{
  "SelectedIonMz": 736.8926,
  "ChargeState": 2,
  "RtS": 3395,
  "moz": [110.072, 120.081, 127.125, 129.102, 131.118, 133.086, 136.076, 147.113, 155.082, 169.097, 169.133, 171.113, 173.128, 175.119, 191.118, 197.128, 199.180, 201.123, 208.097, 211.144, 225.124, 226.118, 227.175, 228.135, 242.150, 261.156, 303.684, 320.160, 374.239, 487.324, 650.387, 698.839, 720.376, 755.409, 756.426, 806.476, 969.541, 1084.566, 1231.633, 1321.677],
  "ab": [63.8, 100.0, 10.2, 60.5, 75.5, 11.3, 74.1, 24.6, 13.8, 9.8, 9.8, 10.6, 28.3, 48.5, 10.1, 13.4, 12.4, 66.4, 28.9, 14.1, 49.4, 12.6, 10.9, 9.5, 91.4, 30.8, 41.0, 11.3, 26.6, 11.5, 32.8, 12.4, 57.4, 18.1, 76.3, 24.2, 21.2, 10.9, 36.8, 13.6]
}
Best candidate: LQFDYGVYLLNK
Est. probability: 0.99
Mods: none; Monoisotopic mass: 1471.7711 Da; Precursor mass error: -0.3 ppm; Intensity explained: 50%; Protein's organism: Homo sapiens; Neutral mass: 1471.771 Da; Order not shown by the fragments: L1-Q2, G6-V7
Peaks accounted for:
* 120.081 = F immonium
* 129.102 = y1-H2O+
* 136.076 = Y immonium
* 147.113 = y1+
* 199.180 = internal LL-CO
* 225.124 = b2-NH3+
* 227.175 = internal LL
* 228.135 = internal LN
* 242.150 = b2+
* 261.156 = y2+
* 320.160 = internal YGV
* 374.239 = y3+
* 487.324 = y4+
* 650.387 = y5+
* 806.476 = y7+
* 969.541 = y8+
* 1084.566 = y9+
* 1231.633 = y10+

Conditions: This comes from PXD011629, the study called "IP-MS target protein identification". Sample details: material: SDS-PAGE gel band of immunoprecipitate; treatment: immunoprecipitation with monoclonal antibody; extract: antibody pull-down, in-gel digest. Enzyme used for proteolysis: trypsin. Fragmentation method: HCD.